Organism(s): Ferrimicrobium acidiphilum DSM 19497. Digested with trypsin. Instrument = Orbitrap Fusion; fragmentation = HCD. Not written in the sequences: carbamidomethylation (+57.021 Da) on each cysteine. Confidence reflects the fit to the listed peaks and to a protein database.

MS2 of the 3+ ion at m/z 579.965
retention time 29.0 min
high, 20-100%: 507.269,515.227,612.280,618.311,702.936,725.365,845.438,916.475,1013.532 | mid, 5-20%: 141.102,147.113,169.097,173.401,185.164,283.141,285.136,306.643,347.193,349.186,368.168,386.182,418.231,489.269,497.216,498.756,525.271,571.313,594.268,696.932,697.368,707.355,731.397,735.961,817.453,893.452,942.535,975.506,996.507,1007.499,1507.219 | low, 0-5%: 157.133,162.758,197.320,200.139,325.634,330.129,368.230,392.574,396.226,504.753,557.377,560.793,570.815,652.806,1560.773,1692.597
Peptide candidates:
- FHTEPIPANLEAAAEK (confident)
Explained intensity: 78%
Backbone bonds with an ion: 13 of 15
Source protein: Elongation factor G (fusA2, A0A0D8FXL9)
Location: 196-211
Taxon: Ferrimicrobium acidiphilum
Measured neutral mass: 1736.873 Da
Stretches of unproven order: F1-H2, A14-E15
Interpreted peaks: PA-CO internal = 141.102, y1 = 147.113, PA internal = 169.097, PAN internal = 283.141, b2 = 285.136, b5++ = 306.643, y3 = 347.193, b3 = 386.182, IPAN internal = 396.226, y4 = 418.231, y5 = 489.269, b4-H2O = 497.216, y10-NH3++ = 498.756, y10++ = 507.269, b4 = 515.227, PANLE internal = 525.271, b10++ = 560.793, b5-H2O = 594.268, b5 = 612.280, y6 = 618.311, a6 = 697.368, b6-H2O = 707.355, b6 = 725.365, y7 = 731.397, y8 = 845.438, b8 = 893.452, y9 = 916.475, y10-NH3 = 996.507, b9 = 1007.499, y10 = 1013.532